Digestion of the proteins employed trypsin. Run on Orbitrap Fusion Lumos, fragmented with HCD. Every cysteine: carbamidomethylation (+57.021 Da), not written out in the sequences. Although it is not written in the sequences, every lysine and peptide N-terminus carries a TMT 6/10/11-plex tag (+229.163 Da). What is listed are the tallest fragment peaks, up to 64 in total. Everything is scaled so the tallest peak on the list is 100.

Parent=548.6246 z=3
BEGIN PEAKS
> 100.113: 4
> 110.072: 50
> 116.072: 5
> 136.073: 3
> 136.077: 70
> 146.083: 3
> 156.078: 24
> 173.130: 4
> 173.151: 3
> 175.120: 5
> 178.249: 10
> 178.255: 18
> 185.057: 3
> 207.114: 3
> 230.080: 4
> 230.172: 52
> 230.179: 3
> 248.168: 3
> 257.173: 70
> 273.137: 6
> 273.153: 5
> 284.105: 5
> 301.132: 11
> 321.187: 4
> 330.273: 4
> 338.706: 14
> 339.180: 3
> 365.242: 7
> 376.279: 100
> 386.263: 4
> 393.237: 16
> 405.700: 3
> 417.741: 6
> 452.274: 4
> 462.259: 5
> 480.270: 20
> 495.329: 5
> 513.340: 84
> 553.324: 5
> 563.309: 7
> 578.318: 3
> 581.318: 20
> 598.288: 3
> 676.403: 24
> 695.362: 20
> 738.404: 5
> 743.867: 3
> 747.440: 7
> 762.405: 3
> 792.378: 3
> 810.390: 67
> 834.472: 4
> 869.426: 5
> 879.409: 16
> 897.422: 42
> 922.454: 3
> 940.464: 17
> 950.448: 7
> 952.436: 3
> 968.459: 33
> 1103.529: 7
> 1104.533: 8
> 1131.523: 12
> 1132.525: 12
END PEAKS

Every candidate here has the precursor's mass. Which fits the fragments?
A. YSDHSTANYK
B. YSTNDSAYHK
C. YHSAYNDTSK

Choose B, YSTNDSAYHK. Matches (b and y ions) = 3 for A, 16 for B and 2 for C.

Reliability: very high
Peak labels:
110.072,imm H
136.077,imm Y
230.080,int. ND
230.172,whole tag
257.173,y2++
273.137,int. YH-CO
301.132,int. YH
338.706,y3++
365.242,a1
376.279,y1
393.237,b1
417.741,y5++
452.274,a2
462.259,b2-H2O
480.270,b2
495.329,y2-H2O
513.340,y2
553.324,a3
563.309,b3-H2O
581.318,b3
676.403,y3
695.362,b4
747.440,y4
792.378,b5-H2O
810.390,b5
834.472,y5
869.426,a6
879.409,b6-H2O
897.422,b6
940.464,a7
950.448,b7-H2O
968.459,b7
1103.529,a8
1104.533,a8 13C
1131.523,b8
1132.525,b8 13C